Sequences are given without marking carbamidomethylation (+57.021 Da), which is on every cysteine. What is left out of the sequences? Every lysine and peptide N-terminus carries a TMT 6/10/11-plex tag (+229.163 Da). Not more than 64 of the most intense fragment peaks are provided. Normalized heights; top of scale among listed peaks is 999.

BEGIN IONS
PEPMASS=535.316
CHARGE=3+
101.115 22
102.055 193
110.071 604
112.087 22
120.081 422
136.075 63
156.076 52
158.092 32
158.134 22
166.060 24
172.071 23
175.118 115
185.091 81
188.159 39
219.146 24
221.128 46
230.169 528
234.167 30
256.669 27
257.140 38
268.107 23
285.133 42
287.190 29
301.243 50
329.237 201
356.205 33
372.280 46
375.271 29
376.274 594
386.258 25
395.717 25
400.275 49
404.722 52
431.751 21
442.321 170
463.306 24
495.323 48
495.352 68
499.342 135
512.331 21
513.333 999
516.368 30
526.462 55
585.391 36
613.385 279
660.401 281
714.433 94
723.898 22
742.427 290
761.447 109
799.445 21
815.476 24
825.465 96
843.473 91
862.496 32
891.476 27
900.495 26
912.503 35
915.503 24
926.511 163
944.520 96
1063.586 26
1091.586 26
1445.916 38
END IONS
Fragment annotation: y1 = 376.274, y2 = 513.333, y3 = 660.401, y4 = 761.447, y5 = 862.496, y5²⁺ = 431.751, b1 = 329.237, b2 = 442.321, b3 = 499.342, b4 = 613.385, b5 = 742.427, b6 = 843.473, b7 = 944.520, b8 = 1091.586, y2-H2O = 495.323, b6-H2O = 825.465, b7-H2O = 926.511, a1 = 301.243, a4 = 585.391, a5 = 714.433, a6 = 815.476, internal-GN = 172.071, internal-FH-CO = 257.140, internal-FH = 285.133, imm. E = 102.055, imm. H = 110.071, imm. F = 120.081, intact tag = 230.169
Best candidate: VIGNETTFHK
Confidence in the match: 0.90
Competing matches: -
Calculated monoisotopic mass: 1602.9135 Da
Matched intensity: 81%
Cleavages seen: 9 of 9
Source protein: Sushi domain-containing protein (NEMVEDRAFT_v1g20002, A7SIF8)
Species: Nematostella vectensis
Precursor neutral mass: 1602.926 Da

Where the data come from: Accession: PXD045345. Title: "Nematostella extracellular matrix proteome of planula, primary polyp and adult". Material from Nematostella vectensis was analysed. Recorded for this sample: material: decellularized mesoglea (extracellular matrix). Digestion of the proteins employed trypsin. The instrument was Q Exactive.